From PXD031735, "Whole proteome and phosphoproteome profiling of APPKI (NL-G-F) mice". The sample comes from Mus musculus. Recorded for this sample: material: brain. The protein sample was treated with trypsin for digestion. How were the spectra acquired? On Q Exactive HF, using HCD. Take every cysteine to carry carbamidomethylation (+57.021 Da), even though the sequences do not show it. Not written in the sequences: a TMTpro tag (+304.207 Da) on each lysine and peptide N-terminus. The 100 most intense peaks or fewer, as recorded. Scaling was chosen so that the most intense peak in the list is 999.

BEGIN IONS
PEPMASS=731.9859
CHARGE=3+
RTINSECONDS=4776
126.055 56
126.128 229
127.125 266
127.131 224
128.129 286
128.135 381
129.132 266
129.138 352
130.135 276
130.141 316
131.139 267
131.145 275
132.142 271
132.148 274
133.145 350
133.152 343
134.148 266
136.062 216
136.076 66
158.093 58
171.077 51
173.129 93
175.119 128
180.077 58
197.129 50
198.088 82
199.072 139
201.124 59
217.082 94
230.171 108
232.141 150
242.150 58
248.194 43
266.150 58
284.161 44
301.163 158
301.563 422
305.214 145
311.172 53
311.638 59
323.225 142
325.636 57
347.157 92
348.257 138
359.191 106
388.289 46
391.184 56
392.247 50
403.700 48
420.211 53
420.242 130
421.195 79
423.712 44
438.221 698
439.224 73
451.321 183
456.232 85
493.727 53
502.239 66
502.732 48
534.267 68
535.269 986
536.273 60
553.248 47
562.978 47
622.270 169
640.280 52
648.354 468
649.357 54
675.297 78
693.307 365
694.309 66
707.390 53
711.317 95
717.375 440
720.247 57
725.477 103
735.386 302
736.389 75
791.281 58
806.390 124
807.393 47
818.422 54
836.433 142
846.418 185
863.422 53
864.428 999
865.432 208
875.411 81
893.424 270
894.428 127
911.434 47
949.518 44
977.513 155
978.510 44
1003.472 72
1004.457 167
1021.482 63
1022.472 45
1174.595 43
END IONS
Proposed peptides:
* DDISEIQS[+79.9663]LASDHS[+79.9663]GR (95%)
Modifications: phosphorylation on S8 and phosphorylation on S14
Calculated monoisotopic mass: 2192.9313 Da
Mass error: +2.1 ppm
Intensity explained: 70%
Bond coverage: 8 of 15
Measured neutral mass: 2192.936 Da
Interpreted peaks: y1 (175.119), y2 (232.141), b1 (420.242), b2 (535.269), b3 (648.354), b4 (735.386), b5 (864.428), b6 (977.513), y1-17 (158.093), y3-98 (301.163), y4-98 (438.221), y5-98 (553.248), y6-98 (640.280), y6-18 (720.247), y7-98 (711.317), y7-18 (791.281), b4-18 (717.375), b5-18 (846.418), b8-98 (1174.595), a1 (392.247), a4 (707.390), a5 (836.433), a6 (949.518), int IS-28 (173.129), int SE-18 (199.072), int IS (201.124), int SE (217.082), int IQ (242.150), whole tag (305.214), tag reporter (126.128), tag reporter (127.125), tag reporter (127.131), tag reporter (128.129), tag reporter (128.135), tag reporter (129.132), tag reporter (129.138), tag reporter (130.135), tag reporter (130.141), tag reporter (131.139), tag reporter (131.145), tag reporter (132.142), tag reporter (132.148), tag reporter (133.145), tag reporter (133.152), tag reporter (134.148), y4-98 M+1 (439.224), b2 M+1 (536.273), b3 M+1 (649.357), b4 M+1 (736.389), b5 M+1 (865.432), b6 M+1 (978.510)